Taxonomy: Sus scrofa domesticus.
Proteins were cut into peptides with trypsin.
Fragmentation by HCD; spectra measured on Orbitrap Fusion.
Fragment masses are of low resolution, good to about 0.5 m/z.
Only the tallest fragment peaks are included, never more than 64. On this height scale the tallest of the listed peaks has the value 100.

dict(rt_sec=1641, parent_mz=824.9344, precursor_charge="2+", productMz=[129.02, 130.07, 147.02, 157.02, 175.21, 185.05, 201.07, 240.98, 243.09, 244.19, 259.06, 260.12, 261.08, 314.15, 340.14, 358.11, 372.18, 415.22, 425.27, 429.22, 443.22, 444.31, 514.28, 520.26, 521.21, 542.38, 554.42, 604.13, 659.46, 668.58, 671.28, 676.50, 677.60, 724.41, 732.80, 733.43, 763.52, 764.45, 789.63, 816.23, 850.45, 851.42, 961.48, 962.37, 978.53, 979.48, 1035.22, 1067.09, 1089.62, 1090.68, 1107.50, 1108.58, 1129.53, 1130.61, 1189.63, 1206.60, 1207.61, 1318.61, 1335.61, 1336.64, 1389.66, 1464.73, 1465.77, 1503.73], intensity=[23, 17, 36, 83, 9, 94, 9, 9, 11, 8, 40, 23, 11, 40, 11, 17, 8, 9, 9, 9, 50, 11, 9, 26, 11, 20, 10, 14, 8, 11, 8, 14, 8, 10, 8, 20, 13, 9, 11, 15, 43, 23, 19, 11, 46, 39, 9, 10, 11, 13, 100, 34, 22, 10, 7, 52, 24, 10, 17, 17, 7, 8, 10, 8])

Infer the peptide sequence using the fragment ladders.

Converting the precursor at m/z 824.9344 (2+) to neutral mass gives 1647.854 Da.

From a start of water plus a proton (19.018), the y ions read from the C-terminal end:
y1 147.02: +128.00 = K/Q
y2 260.12: +113.10 = L/I
y4 520.26: +260.14 = a mass that would fit E + M, or F + L/I, or L/I + M(+15.99), or P + Y
y5 676.50: +156.24 = R
y6 763.52: +87.02 = S
y7 850.45: +86.93 = S
y8 978.53: +128.08 = K/Q
y9 1107.50: +128.97 = E
y10 1206.60: +99.10 = V
y11 1335.61: +129.01 = E
y12 1464.73: +129.12 = E
Last y -> MH+ (whole peptide): 184.13 = a mass that would fit A + L/I, or P + S

b ladder (N-terminus first), start = proton (1.007):
b2 185.05: +184.04 = a mass that would fit A + L/I, or P + S
b3 314.15: +129.10 = E
b4 443.22: +129.07 = E
b5 542.38: +99.16 = V
b6 671.28: +128.90 = E
b 1129.53: +458.25 = unidentified residues
b 1389.66: +260.13 = a mass that would fit E + M, or F + L/I, or L/I + M(+15.99), or P + Y
From: last b ion; to: whole peptide (MH+ - H2O); difference: 241.19 = a mass that would fit K/Q + L/I

Result: [184.04 Da]EEVE(K/Q)SSR[260.13 Da]L(K/Q), incomplete where a mass is shown. Mass does not tell L from I, so L stands for either.

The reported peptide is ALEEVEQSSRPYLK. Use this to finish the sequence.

184.04: AL, 184.121 by calculation
260.13: PY, 260.116 by calculation
The whole peptide comes to 1647.847 Da, against 1647.854 measured.

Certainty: almost certain, 99%
Peak annotations: y1+ (147.02); y2+ (260.12); y4+ (520.26); y5+ (676.50); y6+ (763.52); y7+ (850.45); y8+ (978.53); y9+ (1107.50); y9++ (554.42); y10+ (1206.60); y11+ (1335.61); y11++ (668.58); y12+ (1464.73); y12++ (732.80); y13++ (789.63); b2+ (185.05); b3+ (314.15); b4+ (443.22); b5+ (542.38); b6+ (671.28); b10+ (1129.53); b12+ (1389.66); y1-H2O+ (129.02); y2-NH3+ (243.09); y8-NH3+ (961.48); y9-H2O+ (1089.62); y10-NH3+ (1189.63); y11-NH3+ (1318.61); a2+ (157.02); a4+ (415.22); a5+ (514.28); b4+ iso1 (444.31); y4+ iso1 (521.21); y5+ iso1 (677.60); y7+ iso1 (851.42); y8-NH3+ iso1 (962.37); y9+ iso1 (1108.58); b10+ iso1 (1130.61); y10+ iso1 (1207.61); y11+ iso1 (1336.64)